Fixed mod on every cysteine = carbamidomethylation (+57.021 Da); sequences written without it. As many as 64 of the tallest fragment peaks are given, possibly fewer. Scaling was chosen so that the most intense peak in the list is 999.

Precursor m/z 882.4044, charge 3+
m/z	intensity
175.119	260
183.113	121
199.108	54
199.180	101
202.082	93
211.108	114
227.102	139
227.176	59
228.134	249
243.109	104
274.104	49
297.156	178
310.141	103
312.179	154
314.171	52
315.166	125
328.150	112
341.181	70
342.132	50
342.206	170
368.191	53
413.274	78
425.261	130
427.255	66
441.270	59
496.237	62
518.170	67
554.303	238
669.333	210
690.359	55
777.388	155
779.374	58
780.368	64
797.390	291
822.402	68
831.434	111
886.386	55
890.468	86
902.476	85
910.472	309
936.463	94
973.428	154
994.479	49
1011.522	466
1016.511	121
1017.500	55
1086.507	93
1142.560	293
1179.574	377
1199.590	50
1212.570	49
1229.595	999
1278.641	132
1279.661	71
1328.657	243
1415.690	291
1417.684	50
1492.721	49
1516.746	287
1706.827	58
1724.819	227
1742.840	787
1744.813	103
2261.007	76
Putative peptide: LNSASGEEDPETSVSMTLQDEIHR - secure, 99%
Modified residues: none; Molecular formula: C107H173N31O45S; Calculated mass: 2644.1923 Da; Mass error: -0.3 ppm; Share of listed intensity explained: 68%; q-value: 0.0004; Neutral mass: 2644.191 Da; Order taken from the database: L1-N2, A4-D9, P10-E11
Interpreted peaks:
m/z 175.119: y1
m/z 199.108: int PE-CO
m/z 202.082: int NS
m/z 211.108: b2-NH3
m/z 227.102: int PE
m/z 228.134: b2
m/z 274.104: int SGE
m/z 297.156: b3-H2O
m/z 310.141: int PET-H2O
m/z 312.179: y2
m/z 315.166: b3
m/z 328.150: int PET
m/z 342.132: int EDP
m/z 368.191: b4-H2O
m/z 425.261: y3
m/z 554.303: y4
m/z 669.333: y5
m/z 779.374: y6-H2O
m/z 780.368: y6-NH3
m/z 797.390: y6
m/z 910.472: y7
m/z 1011.522: y8
m/z 1142.560: y9
m/z 1212.570: y10-NH3
m/z 1229.595: y10
m/z 1328.657: y11
m/z 1415.690: y12
m/z 1516.746: y13
m/z 1724.819: y15-H2O
m/z 1742.840: y15

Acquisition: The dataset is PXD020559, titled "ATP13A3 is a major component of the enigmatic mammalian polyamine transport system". Sampled organism(s): Cricetulus griseus. Sample details: strain: CHO cells; material: cells; extract: membrane fraction. Proteolytic enzyme: trypsin. The peptides were measured on Q Exactive HF. These are deconvoluted peaks, so an ion of higher charge, the precursor included, can appear at its 1+ m/z.